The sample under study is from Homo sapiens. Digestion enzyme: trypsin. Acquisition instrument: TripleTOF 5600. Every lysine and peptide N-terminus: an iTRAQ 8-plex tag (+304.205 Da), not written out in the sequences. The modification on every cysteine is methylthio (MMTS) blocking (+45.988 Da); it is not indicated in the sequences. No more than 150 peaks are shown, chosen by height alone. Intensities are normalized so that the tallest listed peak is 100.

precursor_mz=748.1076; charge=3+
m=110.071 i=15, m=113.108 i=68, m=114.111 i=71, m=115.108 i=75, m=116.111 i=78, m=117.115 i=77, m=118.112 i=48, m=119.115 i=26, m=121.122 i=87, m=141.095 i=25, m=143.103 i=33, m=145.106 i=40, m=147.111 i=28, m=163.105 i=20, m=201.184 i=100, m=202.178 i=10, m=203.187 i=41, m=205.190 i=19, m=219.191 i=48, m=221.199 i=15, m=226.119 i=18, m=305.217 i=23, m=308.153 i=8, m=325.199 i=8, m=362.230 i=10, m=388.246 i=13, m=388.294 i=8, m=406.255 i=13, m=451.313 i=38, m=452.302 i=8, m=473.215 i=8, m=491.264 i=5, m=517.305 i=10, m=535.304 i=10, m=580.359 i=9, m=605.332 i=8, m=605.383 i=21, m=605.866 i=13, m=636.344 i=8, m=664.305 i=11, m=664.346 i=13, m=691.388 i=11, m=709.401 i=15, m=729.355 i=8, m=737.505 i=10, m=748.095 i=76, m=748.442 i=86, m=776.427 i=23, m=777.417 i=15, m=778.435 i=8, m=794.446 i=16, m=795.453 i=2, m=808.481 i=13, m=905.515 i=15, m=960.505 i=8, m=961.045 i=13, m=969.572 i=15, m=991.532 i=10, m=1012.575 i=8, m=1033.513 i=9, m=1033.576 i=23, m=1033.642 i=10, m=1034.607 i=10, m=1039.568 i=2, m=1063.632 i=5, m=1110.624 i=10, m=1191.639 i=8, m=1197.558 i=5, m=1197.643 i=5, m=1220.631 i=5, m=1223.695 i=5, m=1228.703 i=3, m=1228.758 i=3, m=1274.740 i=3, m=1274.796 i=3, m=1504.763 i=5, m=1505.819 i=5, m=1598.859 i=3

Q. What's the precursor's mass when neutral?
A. That works out to 2241.301 Da: (m/z − 1.00728) × 3.

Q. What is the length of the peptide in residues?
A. Residues: 11.

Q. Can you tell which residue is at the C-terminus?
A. Lysine, i.e. K.

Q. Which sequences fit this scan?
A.
1) TEELKPQVEEK (very strong, 99%)

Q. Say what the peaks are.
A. 451.313 y1, 580.359 y2, 709.401 y3, 808.481 y4, 1033.576 y6, 517.305 y6++, 406.255 b1, 535.304 b2, 664.346 b3, 777.417 b4, 691.388 y3-H2O, 636.344 a3, 113.108 reporter, 114.111 reporter, 115.108 reporter, 116.111 reporter, 117.115 reporter, 118.112 reporter, 119.115 reporter, 121.122 reporter

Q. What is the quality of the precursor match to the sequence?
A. Taking 748.1068 as the calculated m/z, the error equals +1.1 ppm.

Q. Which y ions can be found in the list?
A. y1, y2, y3, y4 and y6.

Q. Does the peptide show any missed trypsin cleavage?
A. There are none.